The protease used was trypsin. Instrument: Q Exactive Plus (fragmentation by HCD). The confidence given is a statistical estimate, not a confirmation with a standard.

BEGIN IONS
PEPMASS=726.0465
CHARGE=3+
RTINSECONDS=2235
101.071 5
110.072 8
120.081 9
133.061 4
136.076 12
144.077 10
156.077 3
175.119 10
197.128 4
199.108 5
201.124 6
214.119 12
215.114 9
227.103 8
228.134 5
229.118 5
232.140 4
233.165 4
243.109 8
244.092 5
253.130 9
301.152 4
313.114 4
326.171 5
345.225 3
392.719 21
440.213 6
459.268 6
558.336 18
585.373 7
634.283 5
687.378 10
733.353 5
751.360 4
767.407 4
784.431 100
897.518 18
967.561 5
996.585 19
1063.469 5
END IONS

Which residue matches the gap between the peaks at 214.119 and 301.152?
Gap of 87.033 observed, consistent with residue mass 87.032 for serine (S).

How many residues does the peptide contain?
A total of 20 residues.

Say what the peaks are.
101.071	Imm-Q
136.076	Imm-Y
175.119	y1
199.108	internal PE-CO
201.124	internal TV
214.119	b2
215.114	y2-NH3
227.103	internal PE
228.134	internal VQ
229.118	internal EV
232.140	y2
244.092	internal QD
301.152	b3
326.171	internal PEV
345.225	y3
392.719	y7++
440.213	internal PEVN
459.268	y4
558.336	y5
634.283	b6-H2O
687.378	y6
733.353	b7-H2O
751.360	b7
767.407	y7-NH3
784.431	y7
897.518	y8
996.585	y9
1063.469	b10-H2O

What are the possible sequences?
VNSYSTVQDSVVLPEVNIGR [near certain]